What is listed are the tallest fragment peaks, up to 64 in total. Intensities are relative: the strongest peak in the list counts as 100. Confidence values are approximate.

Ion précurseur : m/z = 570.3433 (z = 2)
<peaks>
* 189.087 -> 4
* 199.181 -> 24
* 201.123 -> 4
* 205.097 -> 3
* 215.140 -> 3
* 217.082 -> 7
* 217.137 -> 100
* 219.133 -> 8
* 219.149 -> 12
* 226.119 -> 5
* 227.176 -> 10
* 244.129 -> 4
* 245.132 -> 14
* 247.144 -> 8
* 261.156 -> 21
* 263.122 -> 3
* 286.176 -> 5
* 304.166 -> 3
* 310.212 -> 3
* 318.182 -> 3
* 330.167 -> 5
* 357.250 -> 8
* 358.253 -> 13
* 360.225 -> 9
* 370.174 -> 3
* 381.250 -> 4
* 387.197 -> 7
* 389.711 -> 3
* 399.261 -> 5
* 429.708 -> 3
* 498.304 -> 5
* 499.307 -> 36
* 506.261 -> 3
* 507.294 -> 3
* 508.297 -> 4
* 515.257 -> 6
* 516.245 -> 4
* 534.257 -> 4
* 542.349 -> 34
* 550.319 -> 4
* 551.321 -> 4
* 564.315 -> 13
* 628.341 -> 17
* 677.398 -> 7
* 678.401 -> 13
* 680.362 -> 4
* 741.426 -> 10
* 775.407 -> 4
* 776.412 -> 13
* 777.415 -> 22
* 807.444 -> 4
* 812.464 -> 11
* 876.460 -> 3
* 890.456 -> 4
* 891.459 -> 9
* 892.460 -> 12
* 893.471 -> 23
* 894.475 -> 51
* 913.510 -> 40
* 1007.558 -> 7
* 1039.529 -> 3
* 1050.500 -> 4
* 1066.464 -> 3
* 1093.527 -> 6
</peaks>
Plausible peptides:
* LITAIIQPDR (prob. 0.99)
Mass error: +0.9 ppm | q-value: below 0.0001 | Taxon: Chlorobaculum tepidum | Residues the ladder does not order: P8-R10
Annotated peaks:
387.197 → y3
515.257 → y4
628.341 → y5
741.426 → y6
812.464 → y7
913.510 → y8
227.176 → b2
399.261 → b4
370.174 → y3-17
310.212 → b3-18
381.250 → b4-18
199.181 → a2
286.176 → int ITA
Another precursor seems to contribute: MISELGFVNK (2+), giving b2 245.132, y2 261.156, y3 360.225, y4 507.294, y5 564.315, y6 677.398, y8 893.471

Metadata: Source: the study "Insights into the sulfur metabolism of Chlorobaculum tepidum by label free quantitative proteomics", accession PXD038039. Sample organism: Chlorobaculum tepidum TLS. Sample details: material: whole cell lysate; time: 40 hours post incubation. Digestion of the proteins employed trypsin. Precursor fragmentation: HCD.